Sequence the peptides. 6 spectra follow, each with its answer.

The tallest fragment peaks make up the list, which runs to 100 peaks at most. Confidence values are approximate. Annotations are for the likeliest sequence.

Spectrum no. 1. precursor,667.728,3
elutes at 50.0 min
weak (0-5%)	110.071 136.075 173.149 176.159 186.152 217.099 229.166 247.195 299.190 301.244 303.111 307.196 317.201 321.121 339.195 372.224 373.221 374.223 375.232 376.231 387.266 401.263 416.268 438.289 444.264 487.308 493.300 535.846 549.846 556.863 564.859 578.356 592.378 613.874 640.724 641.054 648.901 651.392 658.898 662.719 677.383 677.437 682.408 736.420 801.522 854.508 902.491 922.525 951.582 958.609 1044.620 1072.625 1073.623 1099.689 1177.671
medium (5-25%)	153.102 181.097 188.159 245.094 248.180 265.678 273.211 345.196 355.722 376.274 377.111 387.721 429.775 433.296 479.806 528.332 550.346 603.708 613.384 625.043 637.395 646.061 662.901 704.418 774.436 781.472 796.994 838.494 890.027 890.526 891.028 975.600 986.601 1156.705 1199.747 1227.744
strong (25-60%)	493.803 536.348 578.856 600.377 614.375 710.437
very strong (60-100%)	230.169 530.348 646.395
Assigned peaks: 376.274 is y(1) | 433.296 is y(2) | 530.348 is y(3) | 265.678 is y(3)(2+) | 677.383 is y(4) | 339.195 is y(4)(2+) | 774.436 is y(5) | 387.721 is y(5)(2+) | 902.491 is y(7) | 345.196 is b(1) | 444.264 is b(2) | 801.522 is b(3) | 401.263 is b(3)(2+) | 429.775 is b(4)(2+) | 986.601 is b(5) | 493.803 is b(5)(2+) | 1099.689 is b(6) | 550.346 is b(6)(2+) | 1156.705 is b(7) | 578.856 is b(7)(2+) | 1227.744 is b(8) | 614.375 is b(8)(2+) | 662.901 is b(9)(2+) | 736.420 is b(10)(2+) | 613.384 is y(4)-CH4SO | 307.196 is y(4)-CH4SO(2+) | 710.437 is y(5)-CH4SO | 355.722 is y(5)-CH4SO(2+) | 781.472 is y(6)-CH4SO | 838.494 is y(7)-CH4SO | 951.582 is y(8)-CH4SO | 317.201 is a(1) | 416.268 is a(2) | 958.609 is a(5) | 1199.747 is a(8) | 646.395 is p-CH4SO(3+) | 217.099 is int. PM(ox)-CO | 245.094 is int. PM(ox) | 230.169 is cleaved tag
Potential peptides:
* (tmt)-DVK(tmt)GQIGAPM(ox)PGK(tmt): firm, 99%
Theoretical neutral mass: 2000.1697 Da
Intensity explained: 68%
Backbone bonds with an ion: 12 of 12

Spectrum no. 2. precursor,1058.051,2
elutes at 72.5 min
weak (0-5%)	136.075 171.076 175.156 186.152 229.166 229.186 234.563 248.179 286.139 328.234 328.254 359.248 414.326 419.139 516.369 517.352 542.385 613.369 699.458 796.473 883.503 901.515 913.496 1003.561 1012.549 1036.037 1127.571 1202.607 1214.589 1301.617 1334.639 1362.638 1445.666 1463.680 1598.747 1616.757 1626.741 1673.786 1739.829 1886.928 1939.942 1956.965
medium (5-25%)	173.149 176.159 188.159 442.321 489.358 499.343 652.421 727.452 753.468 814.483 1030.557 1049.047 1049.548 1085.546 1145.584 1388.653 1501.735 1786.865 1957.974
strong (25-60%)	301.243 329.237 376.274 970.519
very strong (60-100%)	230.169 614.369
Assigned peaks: 376.274 is y(1) | 489.358 is y(2) | 652.421 is y(3) | 753.468 is y(4) | 913.496 is y(5) | 970.519 is y(6) | 1085.546 is y(7) | 1214.589 is y(8) | 1301.617 is y(9) | 1388.653 is y(10) | 1501.735 is y(11) | 1616.757 is y(12) | 1673.786 is y(13) | 1786.865 is y(14) | 329.237 is b(1) | 442.321 is b(2) | 499.343 is b(3) | 614.369 is b(4) | 727.452 is b(5) | 814.483 is b(6) | 901.515 is b(7) | 1030.557 is b(8) | 1145.584 is b(9) | 1202.607 is b(10) | 1362.638 is b(11) | 1463.680 is b(12) | 1626.741 is b(13) | 1739.829 is b(14) | 359.248 is y(1)-NH3 | 1598.747 is y(12)-H2O | 796.473 is b(6)-H2O | 883.503 is b(7)-H2O | 1012.549 is b(8)-H2O | 1127.571 is b(9)-H2O | 1445.666 is b(12)-H2O | 301.243 is a(1) | 414.326 is a(2) | 699.458 is a(5) | 1334.639 is a(11) | 1049.047 is p-H2O(2+) | 1049.548 is p-NH3(2+) | 286.139 is int. LGD | 419.139 is int. SSED | 136.075 is Imm-Y | 230.169 is cleaved tag
Potential peptides:
* (tmt)-VLGDLSSEDGC(cam)TYLK(tmt): firm, 99%
Theoretical neutral mass: 2114.0971 Da
Intensity explained: 90%
Backbone bonds with an ion: 14 of 14
Protein's organism: Mus musculus

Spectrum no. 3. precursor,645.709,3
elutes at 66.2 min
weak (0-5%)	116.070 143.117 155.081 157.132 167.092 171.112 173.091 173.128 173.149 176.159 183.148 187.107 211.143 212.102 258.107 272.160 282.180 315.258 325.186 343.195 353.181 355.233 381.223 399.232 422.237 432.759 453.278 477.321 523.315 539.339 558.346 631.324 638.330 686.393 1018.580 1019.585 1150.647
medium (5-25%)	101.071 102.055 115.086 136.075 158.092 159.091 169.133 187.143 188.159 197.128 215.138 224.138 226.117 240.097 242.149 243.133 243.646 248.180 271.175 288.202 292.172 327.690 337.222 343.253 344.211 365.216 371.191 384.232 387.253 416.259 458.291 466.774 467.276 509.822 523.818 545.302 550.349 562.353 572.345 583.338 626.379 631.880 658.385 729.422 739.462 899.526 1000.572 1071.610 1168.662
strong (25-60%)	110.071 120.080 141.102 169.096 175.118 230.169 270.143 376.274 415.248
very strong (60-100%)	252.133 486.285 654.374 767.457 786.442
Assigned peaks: 175.118 is y(1) | 288.202 is y(2) | 416.259 is y(3) | 545.302 is y(4) | 658.385 is y(5) | 729.422 is y(6) | 365.216 is y(6)(2+) | 786.442 is y(7) | 899.526 is y(8) | 1000.572 is y(9) | 1071.610 is y(10) | 1168.662 is y(11) | 344.211 is b(1) | 415.248 is b(2) | 486.285 is b(3) | 583.338 is b(4) | 654.374 is b(5) | 767.457 is b(6) | 158.092 is y(1)-NH3 | 271.175 is y(2)-NH3 | 399.232 is y(3)-NH3 | 1150.647 is y(11)-H2O | 1018.580 is b(9)-H2O | 387.253 is a(2) | 458.291 is a(3) | 626.379 is a(5) | 739.462 is a(6) | 141.102 is int. AP-CO | 143.117 is int. LG-CO | 155.081 is int. AT-H2O | 169.096 is int. AP | 171.112 is int. LG | 173.091 is int. AT | 183.148 is int. LP-CO | 187.143 is int. TL-CO | 197.128 is int. TL-H2O | 211.143 is int. LP | 215.138 is int. TL | 240.097 is int. EQ-H2O | 242.149 is int. QL | 243.133 is int. LE | 252.133 is int. PAT-H2O | 258.107 is int. EQ | 270.143 is int. PAT | 272.160 is int. TLG | 282.180 is int. PAL | 343.195 is int. ATLG | 353.181 is int. LEQ-H2O | 355.233 is int. LGAL | 371.191 is int. LEQ | 101.071 is Imm-Q | 102.055 is Imm-E | 230.169 is cleaved tag | 1019.585 is b(9)-H2O M+1
Potential peptides:
* (tmt)-NAAPALPATLGALEQLR: firm, 99%
Theoretical neutral mass: 1934.1152 Da
Intensity explained: 73%
Backbone bonds with an ion: 16 of 16
Protein's organism: Mus musculus

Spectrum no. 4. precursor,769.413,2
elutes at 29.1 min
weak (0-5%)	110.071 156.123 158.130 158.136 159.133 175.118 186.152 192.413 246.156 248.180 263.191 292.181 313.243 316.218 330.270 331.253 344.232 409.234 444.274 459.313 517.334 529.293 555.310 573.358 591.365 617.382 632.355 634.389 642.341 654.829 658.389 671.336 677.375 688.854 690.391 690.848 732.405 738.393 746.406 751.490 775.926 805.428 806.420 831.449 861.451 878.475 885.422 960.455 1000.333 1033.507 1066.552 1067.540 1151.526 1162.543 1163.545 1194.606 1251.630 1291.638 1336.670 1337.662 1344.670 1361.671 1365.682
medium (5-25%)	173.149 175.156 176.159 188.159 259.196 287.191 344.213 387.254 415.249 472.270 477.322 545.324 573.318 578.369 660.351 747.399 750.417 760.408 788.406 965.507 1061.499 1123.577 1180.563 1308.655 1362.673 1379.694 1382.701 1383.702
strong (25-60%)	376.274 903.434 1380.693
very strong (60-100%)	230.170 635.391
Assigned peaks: 376.274 is y(1) | 477.322 is y(2) | 578.369 is y(3) | 635.391 is y(4) | 750.417 is y(5) | 878.475 is y(6) | 965.507 is y(7) | 1066.552 is y(8) | 1123.577 is y(9) | 1194.606 is y(10) | 1251.630 is y(11) | 287.191 is b(1) | 344.213 is b(2) | 415.249 is b(3) | 472.270 is b(4) | 573.318 is b(5) | 660.351 is b(6) | 788.406 is b(7) | 903.434 is b(8) | 960.455 is b(9) | 1061.499 is b(10) | 1162.543 is b(11) | 459.313 is y(2)-H2O | 617.382 is y(4)-H2O | 732.405 is y(5)-H2O | 861.451 is y(6)-NH3 | 555.310 is b(5)-H2O | 642.341 is b(6)-H2O | 885.422 is b(8)-H2O | 259.196 is a(1) | 316.218 is a(2) | 387.254 is a(3) | 444.274 is a(4) | 545.324 is a(5) | 632.355 is a(6) | 1033.507 is a(10) | 760.408 is p-H2O(2+) | 230.170 is cleaved tag | 1163.545 is b(11) M+1
Potential peptides:
* (tmt)-GGAGTSQDGTTK(tmt): firm, 99%
Theoretical neutral mass: 1536.8149 Da
Intensity explained: 68%
Backbone bonds with an ion: 11 of 11
Protein's organism: Mus musculus

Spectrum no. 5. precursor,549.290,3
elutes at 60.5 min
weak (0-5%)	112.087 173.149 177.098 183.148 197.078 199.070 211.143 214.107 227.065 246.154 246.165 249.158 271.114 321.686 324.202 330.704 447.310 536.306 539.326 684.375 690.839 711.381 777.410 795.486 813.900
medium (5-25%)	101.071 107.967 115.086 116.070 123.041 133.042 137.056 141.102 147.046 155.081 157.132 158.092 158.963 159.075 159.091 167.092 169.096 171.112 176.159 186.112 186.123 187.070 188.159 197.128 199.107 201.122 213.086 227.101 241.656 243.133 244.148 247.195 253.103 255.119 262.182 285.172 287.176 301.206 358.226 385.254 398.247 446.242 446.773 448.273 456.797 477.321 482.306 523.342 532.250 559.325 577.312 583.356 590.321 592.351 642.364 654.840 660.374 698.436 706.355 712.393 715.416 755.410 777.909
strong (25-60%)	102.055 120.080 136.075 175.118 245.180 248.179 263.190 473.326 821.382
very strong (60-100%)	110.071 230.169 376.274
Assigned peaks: 175.118 is y(1) | 385.254 is y(3) | 482.306 is y(4) | 241.656 is y(4)(2+) | 583.356 is y(5) | 712.393 is y(6) | 301.206 is b(1) | 448.273 is b(2) | 577.312 is b(3) | 706.355 is b(4) | 821.382 is b(5) | 158.092 is y(1)-NH3 | 102.055 is Imm-E | 112.087 is Imm-R-NH3 | 120.080 is Imm-F | 230.169 is cleaved tag
Potential peptides:
* (tmt)-AFEEDIETPPIR: firm, 99%
Theoretical neutral mass: 1644.8562 Da
Intensity explained: 26%
Backbone bonds with an ion: 10 of 11
Protein's organism: Mus musculus

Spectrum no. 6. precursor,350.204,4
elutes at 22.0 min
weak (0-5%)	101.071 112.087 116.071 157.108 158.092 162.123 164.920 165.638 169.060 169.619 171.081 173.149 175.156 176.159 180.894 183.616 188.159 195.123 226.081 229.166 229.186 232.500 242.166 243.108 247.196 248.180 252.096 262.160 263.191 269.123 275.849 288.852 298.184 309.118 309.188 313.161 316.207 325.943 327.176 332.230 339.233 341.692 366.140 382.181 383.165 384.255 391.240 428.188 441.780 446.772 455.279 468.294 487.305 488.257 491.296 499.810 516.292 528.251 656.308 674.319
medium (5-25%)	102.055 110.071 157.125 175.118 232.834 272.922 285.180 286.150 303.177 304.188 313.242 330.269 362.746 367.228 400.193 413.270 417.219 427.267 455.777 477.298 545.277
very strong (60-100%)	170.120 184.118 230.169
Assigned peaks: 175.118 is y(1) | 303.177 is y(2) | 417.219 is y(3) | 488.257 is y(4) | 545.277 is y(5) | 674.319 is y(6) | 516.292 is y(7)(2+) | 367.228 is b(1) | 184.118 is b(1)(2+) | 362.746 is b(2)(2+) | 242.166 is b(2)(3+) | 427.267 is b(3)(2+) | 285.180 is b(3)(3+) | 455.777 is b(4)(2+) | 304.188 is b(4)(3+) | 491.296 is b(5)(2+) | 157.108 is y(1)-H2O | 158.092 is y(1)-NH3 | 286.150 is y(2)-NH3 | 400.193 is y(3)-NH3 | 528.251 is y(5)-NH3 | 656.308 is y(6)-H2O | 446.772 is b(4)-H2O(2+) | 339.233 is a(1) | 243.108 is int. NQ | 487.305 is int. K(tmt)E | 101.071 is Imm-Q | 102.055 is Imm-E | 110.071 is Imm-H | 112.087 is Imm-R-NH3 | 230.169 is cleaved tag
Potential peptides:
* (tmt)-HK(tmt)EGANQR: firm, 99%
Theoretical neutral mass: 1396.7941 Da
Intensity explained: 59%
Backbone bonds with an ion: 7 of 7
Protein's organism: Mus musculus

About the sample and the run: Organism(s): Mus musculus. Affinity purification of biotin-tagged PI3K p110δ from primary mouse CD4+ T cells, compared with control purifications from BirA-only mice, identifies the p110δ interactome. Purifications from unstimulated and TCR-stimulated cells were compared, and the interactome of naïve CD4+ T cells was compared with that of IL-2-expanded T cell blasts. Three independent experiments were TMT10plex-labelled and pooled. Sample details: material: CD4+ T cell blasts; extract: streptavidin affinity purification; mixed: p110δ-AviTag vs control pull-down, unstimulated vs TCR-stimulated. For digestion, trypsin was used. For these measurements the instrument was Q Exactive Plus and fragmentation was done by HCD.